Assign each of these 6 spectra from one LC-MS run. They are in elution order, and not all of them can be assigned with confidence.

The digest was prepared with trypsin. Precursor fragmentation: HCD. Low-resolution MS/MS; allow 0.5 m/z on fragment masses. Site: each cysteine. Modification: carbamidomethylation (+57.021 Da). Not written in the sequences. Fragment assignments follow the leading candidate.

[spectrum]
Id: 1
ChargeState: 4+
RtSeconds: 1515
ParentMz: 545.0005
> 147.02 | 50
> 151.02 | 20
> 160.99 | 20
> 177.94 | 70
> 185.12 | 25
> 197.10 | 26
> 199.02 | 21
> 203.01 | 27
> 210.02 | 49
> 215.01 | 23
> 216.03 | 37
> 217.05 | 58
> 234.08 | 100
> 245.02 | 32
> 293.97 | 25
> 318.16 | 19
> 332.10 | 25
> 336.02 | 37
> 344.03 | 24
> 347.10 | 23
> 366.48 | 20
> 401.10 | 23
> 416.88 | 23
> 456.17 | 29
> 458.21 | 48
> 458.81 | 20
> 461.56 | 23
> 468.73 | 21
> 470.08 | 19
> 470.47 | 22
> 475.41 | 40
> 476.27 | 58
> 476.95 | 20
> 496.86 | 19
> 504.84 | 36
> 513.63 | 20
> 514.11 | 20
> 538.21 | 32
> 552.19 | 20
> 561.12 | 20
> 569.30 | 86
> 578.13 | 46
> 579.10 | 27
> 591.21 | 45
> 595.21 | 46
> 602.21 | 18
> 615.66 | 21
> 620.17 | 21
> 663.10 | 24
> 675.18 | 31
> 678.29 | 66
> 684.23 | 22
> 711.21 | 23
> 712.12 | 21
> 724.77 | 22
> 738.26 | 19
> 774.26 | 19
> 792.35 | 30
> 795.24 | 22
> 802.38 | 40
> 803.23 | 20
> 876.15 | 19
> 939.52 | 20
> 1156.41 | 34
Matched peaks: 147.02 -> y1 +K, 234.08 -> y2 +S, 347.10 -> y3 +L, 476.27 -> y4 +E, 591.21 -> y5 +D, 678.29 -> y6 +S, 792.35 -> y7 +N, 620.17 -> y11++, 802.38 -> b7, 939.52 -> b8 +H, 470.47 -> b8++, 513.63 -> b9++ +S, 578.13 -> b10++ +E, 217.05 -> y2-NH3, 456.17 -> b4-NH3, 504.84 -> b9-H2O++, 684.23 -> b12-H2O++, 803.23 -> b7 iso1
Proposed peptides:
1. [Formyl]-KTSQLTDHSEETNSDELSK (prob. 0.80)
2. something else (prob. 0.20)

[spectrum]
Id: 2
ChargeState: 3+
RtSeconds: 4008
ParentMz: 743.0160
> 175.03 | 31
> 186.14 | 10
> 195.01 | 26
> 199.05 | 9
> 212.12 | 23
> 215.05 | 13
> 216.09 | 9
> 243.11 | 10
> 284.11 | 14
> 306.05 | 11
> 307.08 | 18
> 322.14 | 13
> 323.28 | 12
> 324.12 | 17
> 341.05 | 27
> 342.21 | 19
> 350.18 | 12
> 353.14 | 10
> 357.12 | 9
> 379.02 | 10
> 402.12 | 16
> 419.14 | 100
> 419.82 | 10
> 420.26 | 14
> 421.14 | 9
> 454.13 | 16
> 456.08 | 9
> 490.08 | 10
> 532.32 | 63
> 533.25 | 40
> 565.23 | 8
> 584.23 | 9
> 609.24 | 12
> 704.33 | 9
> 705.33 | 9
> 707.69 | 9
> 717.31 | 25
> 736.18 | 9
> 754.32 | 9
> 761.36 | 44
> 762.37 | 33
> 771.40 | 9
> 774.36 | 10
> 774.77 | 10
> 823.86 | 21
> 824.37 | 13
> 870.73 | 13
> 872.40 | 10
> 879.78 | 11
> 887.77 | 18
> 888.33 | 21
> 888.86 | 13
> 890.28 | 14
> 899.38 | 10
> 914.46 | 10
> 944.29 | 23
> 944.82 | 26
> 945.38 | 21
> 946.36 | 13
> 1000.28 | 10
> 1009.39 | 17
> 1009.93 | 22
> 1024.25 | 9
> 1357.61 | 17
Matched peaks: 175.03 -> y1 +R, 322.14 -> y2 +F, 419.14 -> y3 +P, 532.32 -> y4 +I, 704.33 -> y6 +GD, 761.36 -> y7 +G, 946.36 -> y9 +GQ, 823.86 -> y16++, 212.12 -> b2 +NP, 341.05 -> b3 +E, 454.13 -> b4 +L, 402.12 -> y3-NH3, 872.40 -> y8-NH3, 195.01 -> b2-NH3, 565.23 -> b5-NH3, 324.12 -> y5++ or b3-NH3, 944.29 -> y18++ or b19-H2O++
Proposed peptides:
1. NPELQVDFGTGTGQGGDIPFR plus a sodium ion in place of a proton (+21.982 Da), site not determined (prob. 0.90)

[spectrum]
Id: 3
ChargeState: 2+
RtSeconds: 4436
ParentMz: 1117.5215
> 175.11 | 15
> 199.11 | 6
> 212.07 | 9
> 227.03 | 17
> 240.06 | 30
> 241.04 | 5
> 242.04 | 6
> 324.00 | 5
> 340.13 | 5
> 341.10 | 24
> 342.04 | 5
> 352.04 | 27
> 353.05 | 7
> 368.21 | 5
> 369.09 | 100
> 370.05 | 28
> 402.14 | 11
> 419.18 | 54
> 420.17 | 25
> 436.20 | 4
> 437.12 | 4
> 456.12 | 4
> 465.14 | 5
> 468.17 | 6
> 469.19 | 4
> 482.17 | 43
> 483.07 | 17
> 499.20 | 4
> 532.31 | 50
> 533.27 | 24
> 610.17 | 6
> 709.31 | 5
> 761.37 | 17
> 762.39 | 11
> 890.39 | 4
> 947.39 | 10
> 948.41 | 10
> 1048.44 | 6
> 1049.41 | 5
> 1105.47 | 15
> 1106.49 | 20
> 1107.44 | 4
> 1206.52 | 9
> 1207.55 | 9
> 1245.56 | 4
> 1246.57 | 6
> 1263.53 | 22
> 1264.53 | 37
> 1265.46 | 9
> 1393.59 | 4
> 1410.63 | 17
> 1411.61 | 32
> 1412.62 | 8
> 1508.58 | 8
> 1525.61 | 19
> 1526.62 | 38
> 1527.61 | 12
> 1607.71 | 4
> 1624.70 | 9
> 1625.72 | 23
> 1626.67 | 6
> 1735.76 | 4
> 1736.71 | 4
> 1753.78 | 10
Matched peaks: 175.11 -> y1 +R, 419.18 -> y3 +PF, 532.31 -> y4 +I, 761.37 -> y7 +GGD, 890.39 -> y8 +E, 947.39 -> y9 +G, 1048.44 -> y10 +T, 1105.47 -> y11 +G, 1206.52 -> y12 +T, 1263.53 -> y13 +G, 1410.63 -> y14 +F, 1525.61 -> y15 +D, 1624.70 -> y16 +V, 240.06 -> b2 +[Formyl]-NP, 369.09 -> b3 +E, 482.17 -> b4 +L, 610.17 -> b5 +Q, 709.31 -> b6 +V, 402.14 -> y3-NH3, 1245.56 -> y13-H2O, 1246.57 -> y13-NH3, 1393.59 -> y14-NH3, 1508.58 -> y15-NH3, 1607.71 -> y16-NH3, 1735.76 -> y17-NH3, 352.04 -> b3-NH3, 465.14 -> b4-NH3, 212.07 -> a2, 341.10 -> a3, 353.05 -> b3-NH3 iso1, 370.05 -> b3 iso1, 483.07 -> b4 iso1, 533.27 -> y4 iso1, 1736.71 -> y17-NH3 iso1
Proposed peptides:
1. [Formyl]-NPELQVDFGTGTGEGGDIPFR (prob. 0.90)
Bond coverage: 16 of 20; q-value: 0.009; Order not shown by the fragments: N1-P2, G15-D17, P19-F20

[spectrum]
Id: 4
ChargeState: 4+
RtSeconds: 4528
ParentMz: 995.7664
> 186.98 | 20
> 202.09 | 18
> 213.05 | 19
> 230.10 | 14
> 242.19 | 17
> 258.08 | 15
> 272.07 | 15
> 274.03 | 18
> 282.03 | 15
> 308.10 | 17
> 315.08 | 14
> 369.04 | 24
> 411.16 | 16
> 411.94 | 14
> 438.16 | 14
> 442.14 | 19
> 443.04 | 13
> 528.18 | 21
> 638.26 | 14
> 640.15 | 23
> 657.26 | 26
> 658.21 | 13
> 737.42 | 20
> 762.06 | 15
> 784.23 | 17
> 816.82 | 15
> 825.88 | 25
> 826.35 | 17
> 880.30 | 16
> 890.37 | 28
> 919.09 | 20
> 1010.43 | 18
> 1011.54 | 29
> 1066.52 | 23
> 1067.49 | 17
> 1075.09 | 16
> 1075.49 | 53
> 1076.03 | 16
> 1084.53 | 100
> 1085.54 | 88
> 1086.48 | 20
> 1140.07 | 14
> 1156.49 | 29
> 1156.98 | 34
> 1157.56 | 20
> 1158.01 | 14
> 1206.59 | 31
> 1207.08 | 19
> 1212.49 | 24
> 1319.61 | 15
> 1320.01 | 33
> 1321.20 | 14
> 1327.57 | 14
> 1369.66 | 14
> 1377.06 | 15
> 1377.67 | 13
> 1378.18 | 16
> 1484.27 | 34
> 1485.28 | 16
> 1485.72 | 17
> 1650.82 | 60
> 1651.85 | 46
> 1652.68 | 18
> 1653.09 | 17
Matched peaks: 442.14 -> y4, 1084.53 -> y10, 1212.49 -> y11 +K, 1650.82 -> y15, 1010.43 -> y19++, 1075.49 -> y20++ +E, 1206.59 -> y22++ +VY, 1320.01 -> y25++ +GGL, 880.30 -> y25+++, 1377.06 -> y26++ +D, 1484.27 -> y28++ +TL, 213.05 -> b2 +[Formyl]-AI, 528.18 -> b5 +SNN, 657.26 -> b6 +E, 230.10 -> y2-H2O, 282.03 -> b3-H2O, 640.15 -> b6-NH3, 272.07 -> a3, 1156.49 -> y21++ or b23-H2O++, 658.21 -> b6 iso1, 1651.85 -> y15 iso1
Proposed peptides:
1. [Formyl]-AISNNEADAVTLDGGLVYEAGLKPNNLKPVVAEFHGTK (prob. 0.30)
2. something else (prob. 0.70)

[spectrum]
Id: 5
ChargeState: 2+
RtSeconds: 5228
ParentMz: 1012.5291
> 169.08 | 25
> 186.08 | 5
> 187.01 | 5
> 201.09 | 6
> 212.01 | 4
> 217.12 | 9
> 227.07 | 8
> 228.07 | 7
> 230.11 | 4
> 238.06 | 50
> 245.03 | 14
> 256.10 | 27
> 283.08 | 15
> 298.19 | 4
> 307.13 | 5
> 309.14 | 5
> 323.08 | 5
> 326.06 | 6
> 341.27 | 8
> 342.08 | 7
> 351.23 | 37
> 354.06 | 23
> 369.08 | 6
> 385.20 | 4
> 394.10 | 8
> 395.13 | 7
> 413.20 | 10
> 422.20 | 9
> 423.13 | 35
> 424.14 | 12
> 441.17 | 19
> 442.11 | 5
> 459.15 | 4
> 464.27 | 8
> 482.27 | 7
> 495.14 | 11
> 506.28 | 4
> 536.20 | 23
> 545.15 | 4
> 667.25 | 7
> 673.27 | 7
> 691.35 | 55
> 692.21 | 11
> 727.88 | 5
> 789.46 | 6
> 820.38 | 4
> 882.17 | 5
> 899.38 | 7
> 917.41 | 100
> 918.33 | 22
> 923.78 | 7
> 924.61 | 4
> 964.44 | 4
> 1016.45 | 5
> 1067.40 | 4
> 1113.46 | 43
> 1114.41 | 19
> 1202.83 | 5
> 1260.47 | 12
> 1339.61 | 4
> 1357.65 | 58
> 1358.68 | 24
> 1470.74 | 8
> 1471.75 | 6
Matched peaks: 307.13 -> y2 +CK, 394.10 -> y3 +S, 495.14 -> y4 +T, 691.35 -> y6 +PV, 820.38 -> y7 +E, 917.41 -> y8 +P, 1016.45 -> y9 +V, 1113.46 -> y10 +P, 1260.47 -> y11 +F, 1357.65 -> y12 +P, 1470.74 -> y13 +L, 186.08 -> b2 +[Carbamyl]-AA, 283.08 -> b3 +P, 354.06 -> b4 +A, 441.17 -> b5 +S, 667.25 -> b7 +IL, 673.27 -> y6-H2O, 899.38 -> y8-H2O, 1339.61 -> y12-H2O, 423.13 -> b5-H2O, 536.20 -> b6-H2O, 326.06 -> a4, 413.20 -> a5, 424.14 -> b5-H2O iso1, 442.11 -> b5 iso1, 692.21 -> y6 iso1, 918.33 -> y8 iso1, 1114.41 -> y10 iso1, 1358.68 -> y12 iso1, 1471.75 -> y13 iso1
Proposed peptides:
1. [Carbamyl]-AAPASILPFPVPEPVTSCK (prob. 0.85)
2. something else (prob. 0.15)
Bond coverage: 15 of 18; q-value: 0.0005; Order not shown by the fragments: A1-A2, P14-V15, C18-K19

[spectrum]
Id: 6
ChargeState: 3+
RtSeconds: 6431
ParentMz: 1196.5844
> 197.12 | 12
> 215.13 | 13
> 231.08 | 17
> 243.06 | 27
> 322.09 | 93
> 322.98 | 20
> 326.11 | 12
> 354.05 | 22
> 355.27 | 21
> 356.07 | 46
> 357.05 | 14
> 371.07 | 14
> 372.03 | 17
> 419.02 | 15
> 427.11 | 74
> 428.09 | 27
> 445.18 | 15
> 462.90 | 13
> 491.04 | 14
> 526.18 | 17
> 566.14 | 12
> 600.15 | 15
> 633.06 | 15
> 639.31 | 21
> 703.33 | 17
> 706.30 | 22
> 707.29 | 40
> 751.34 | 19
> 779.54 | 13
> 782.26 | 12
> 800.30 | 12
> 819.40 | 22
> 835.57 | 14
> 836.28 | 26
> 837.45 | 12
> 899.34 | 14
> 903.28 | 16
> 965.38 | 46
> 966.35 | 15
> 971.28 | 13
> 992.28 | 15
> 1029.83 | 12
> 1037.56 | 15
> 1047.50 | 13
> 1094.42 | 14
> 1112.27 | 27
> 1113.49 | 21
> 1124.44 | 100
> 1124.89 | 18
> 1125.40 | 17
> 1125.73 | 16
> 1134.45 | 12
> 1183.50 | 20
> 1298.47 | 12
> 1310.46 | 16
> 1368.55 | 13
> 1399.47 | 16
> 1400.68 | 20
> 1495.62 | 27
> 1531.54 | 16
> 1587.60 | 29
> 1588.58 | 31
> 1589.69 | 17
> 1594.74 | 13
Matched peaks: 706.30 -> y5, 819.40 -> y6 +L, 1037.56 -> y8 +AF, 1124.44 -> y9 +S, 1594.74 -> y13, 1298.47 -> y23++, 1531.54 -> y27++, 243.06 -> b2 +[Formyl]-DV, 356.07 -> b3 +L, 427.11 -> b4 +A, 526.18 -> b5 +V, 639.31 -> b6 +I, 1094.42 -> b10, 1495.62 -> b14, 1183.50 -> b22++, 215.13 -> a2, 357.05 -> b3 iso1, 428.09 -> b4 iso1
Proposed peptides:
1. [Formyl]-DVLAVIEKPTGSEQPAGCLENQVSAFLEEICR (prob. 0.35)
2. something else (prob. 0.65)